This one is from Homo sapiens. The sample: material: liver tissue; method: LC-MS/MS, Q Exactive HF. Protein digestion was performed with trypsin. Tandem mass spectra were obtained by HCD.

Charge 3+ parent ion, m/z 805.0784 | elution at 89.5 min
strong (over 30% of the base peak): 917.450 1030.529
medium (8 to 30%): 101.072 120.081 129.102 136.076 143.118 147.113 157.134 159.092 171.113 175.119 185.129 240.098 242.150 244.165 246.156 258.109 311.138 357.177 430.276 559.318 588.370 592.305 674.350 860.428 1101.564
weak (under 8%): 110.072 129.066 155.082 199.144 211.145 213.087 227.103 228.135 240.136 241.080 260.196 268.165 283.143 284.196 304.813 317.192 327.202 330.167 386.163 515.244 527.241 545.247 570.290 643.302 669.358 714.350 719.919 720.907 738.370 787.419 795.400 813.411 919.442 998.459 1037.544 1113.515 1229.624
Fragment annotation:
175.119,y1+
246.156,y2+
317.192,y3+
430.276,y4+
559.318,y5+
674.350,y6+
860.428,y7+
917.450,y8+
1030.529,y9+
1101.564,y10+
1229.624,y11+
171.113,b2+
284.196,b3+
669.358,b7+
813.411,b9+
738.370,b8-H2O+
795.400,b9-H2O+
143.118,a2+
157.134,internal AL-CO
185.129,internal AL
240.098,internal QE-H2O
242.150,internal LQ
258.109,internal QE
357.177,internal LQD
101.072,Imm-Q
159.092,Imm-W
Peptide candidates: {"VALQDAASGLQEQALGWDELAAR with an M+1 precursor": "90%"}
Elemental formula: C104H166N30O36; Calculated monoisotopic mass: 2411.2081 Da; Backbone bonds with an ion: 15 of 22; Protein match: Multimerin-2 (MMRN2, Q9H8L6); Location: 639-661; Taxon: Homo sapiens; Observed mass: 2412.213 Da (M+1 peak)